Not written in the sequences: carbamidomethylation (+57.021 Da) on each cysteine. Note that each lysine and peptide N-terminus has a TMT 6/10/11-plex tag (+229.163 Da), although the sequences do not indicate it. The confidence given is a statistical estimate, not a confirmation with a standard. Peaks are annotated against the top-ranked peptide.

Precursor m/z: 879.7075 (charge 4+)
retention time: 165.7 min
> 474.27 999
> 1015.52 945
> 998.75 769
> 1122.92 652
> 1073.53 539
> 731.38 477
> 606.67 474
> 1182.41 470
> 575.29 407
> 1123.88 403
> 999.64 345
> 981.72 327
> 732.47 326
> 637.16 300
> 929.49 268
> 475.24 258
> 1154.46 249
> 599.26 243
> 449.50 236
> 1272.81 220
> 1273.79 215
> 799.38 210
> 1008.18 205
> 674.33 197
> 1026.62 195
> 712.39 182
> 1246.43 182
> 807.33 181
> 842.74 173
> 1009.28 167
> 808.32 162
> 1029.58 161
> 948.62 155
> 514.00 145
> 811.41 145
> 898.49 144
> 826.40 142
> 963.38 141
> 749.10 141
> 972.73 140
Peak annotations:
474.27	y_4
575.29	y_5 +T
674.33	y_6 +V
731.38	y_7 +G
1272.81	y_12
599.26	b_4
712.39	b_5 +L
826.40	b_6 +N
449.50	b_7++ +A
1026.62	b_8 +E
514.00	b_8++
1122.92	b_20++
998.75	b_18-H2O++
475.24	y_4 isotope
1273.79	y_12 isotope
Match: GAQILNAEQGGGQCVETAMVPAILFGVTPAMR, probability 0.90
Modifications: only the fixed ones; Share of listed intensity explained: 43%; Cleavages seen: 10 of 31; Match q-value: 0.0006; Neutral mass: 3514.801 Da; Order taken from the database: G1-I4, Q9-V20, P21-F25, P29-R32

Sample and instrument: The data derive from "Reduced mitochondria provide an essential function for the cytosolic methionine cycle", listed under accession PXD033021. Species sampled: Paratrimastix pyriformis. Conditions of this sample: material: cells; tmt channels: differential centrifugation subcellular fractions (LOPIT). Digestion was done with trypsin. Spectra were acquired by CID fragmentation; the instrument was Orbitrap Fusion. Low-resolution MS/MS; allow 0.5 m/z on fragment masses.